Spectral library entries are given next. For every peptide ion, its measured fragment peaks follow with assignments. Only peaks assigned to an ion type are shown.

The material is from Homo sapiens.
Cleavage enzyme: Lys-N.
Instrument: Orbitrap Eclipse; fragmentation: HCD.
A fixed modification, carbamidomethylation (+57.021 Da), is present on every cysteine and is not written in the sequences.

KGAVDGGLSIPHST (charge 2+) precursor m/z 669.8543
169.097 : 74 (b(2)-NH3), 186.124 : 58 (b(2)), 207.124 : 170 (PH-CO internal), 228.133 : 64 (GAV internal), 235.118 : 531 (PH internal)
240.133 : 73 (b(3)-NH3), 257.161 : 80 (b(3)), 322.150 : 108 (PHS internal), 328.235 : 77 (a(4)), 344.156 : 196 (y(3))
356.227 : 118 (b(4)), 423.200 : 254 (y(4)-H2O), 441.208 : 675 (y(4)), 471.255 : 123 (b(5)), 566.806 : 164 (b(12)(2+))
567.305 : 199 (b(12)(2+) iso1), 610.320 : 110 (b(13)(2+)), 660.849 : 237 (p-H2O(2+)), 698.381 : 115 (b(8)), 767.407 : 145 (b(9)-H2O)
785.411 : 219 (b(9)), 868.450 : 88 (y(9)), 870.508 : 184 (a(10)), 880.488 : 205 (b(10)-H2O), 898.497 : 999 (b(10))
983.480 : 164 (y(10)), 995.558 : 94 (b(11)), 1210.612 : 93 (y(13))
How sure: 99%

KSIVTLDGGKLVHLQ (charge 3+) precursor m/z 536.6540
130.049 : 510 (y(1)-NH3), 147.076 : 999 (y(1)), 198.124 : 168 (b(2)-H2O), 199.108 : 175 (b(2)-NH3), 260.159 : 588 (y(2))
350.219 : 203 (LVH internal), 397.216 : 600 (y(3)), 496.291 : 161 (y(4)), 511.316 : 168 (b(5)-H2O), 530.983 : 261 (p-NH3(3+))
590.837 : 666 (y(11)(2+)), 609.372 : 371 (y(5)), 640.369 : 424 (y(12)(2+)), 674.898 : 518 (b(13)(2+)), 740.428 : 395 (y(14)(2+))
757.444 : 210 (b(7)), 966.527 : 799 (y(9)), 1079.620 : 384 (y(10)), 1180.667 : 434 (y(11))
How sure: 99%

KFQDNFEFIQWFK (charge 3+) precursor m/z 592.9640
120.080 : 999 (immonium F), 129.102 : 255 (y(1)-H2O), 147.112 : 174 (y(1)), 294.182 : 99 (y(2)), 480.256 : 180 (y(3))
591.289 : 215 (y(4)-NH3), 633.295 : 127 (b(5)), 721.398 : 141 (y(5)), 780.369 : 111 (b(6)), 868.468 : 266 (y(6))
How sure: 99%